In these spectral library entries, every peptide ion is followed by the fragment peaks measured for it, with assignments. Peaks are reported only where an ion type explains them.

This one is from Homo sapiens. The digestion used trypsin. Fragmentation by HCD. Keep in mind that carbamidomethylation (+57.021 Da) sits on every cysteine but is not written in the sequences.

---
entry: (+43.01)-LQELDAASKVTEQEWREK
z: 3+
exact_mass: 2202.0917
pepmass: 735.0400
mz_values: [157.096,258.108,285.156,527.283,618.335,710.358,781.401,781.909,838.919,875.445,895.452,951.471,959.978,960.478,1015.490,1105.522,1204.594,1419.713]
intensity_values: [58,49,61,49,21,24,59,62,52,21,44,23,42,64,20,100,51,18]
annotation: ["b(1)","int(DAA)","b(2)","b(4)","y(4)","y(11)^2+","y(13)^2+","y(13)^2+ isotope","y(14)^2+","y(6)","y(15)^2+","y(16)-NH3^2+","y(16)^2+","y(16)^2+ isotope","y(17)-NH3^2+","y(8)","y(9)","y(11)"]
ID confidence: firm, 99%

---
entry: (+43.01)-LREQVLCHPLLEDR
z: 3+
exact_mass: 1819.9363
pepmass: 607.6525
mz_values: [129.102,133.043,175.119,290.146,371.708,440.238,471.751,532.274,540.274,601.979,645.350,669.369,742.410,766.409,782.459,879.474,925.459,942.483,1039.501,1079.543]
intensity_values: [11,14,22,15,35,9,9,16,14,22,17,15,100,7,20,10,8,40,7,16]
annotation: ["a(1)","immonium C(cam)","y(1)","y(2)","y(6)^2+","y(7)^2+","b(7)^2+","y(4)","b(8)^2+","parent-NH3^3+","y(5)","b(5)","y(6)","b(12)^2+","b(6)","y(7)","b(7)-NH3","b(7)","y(8)","b(8)"]
ID confidence: firm, 99%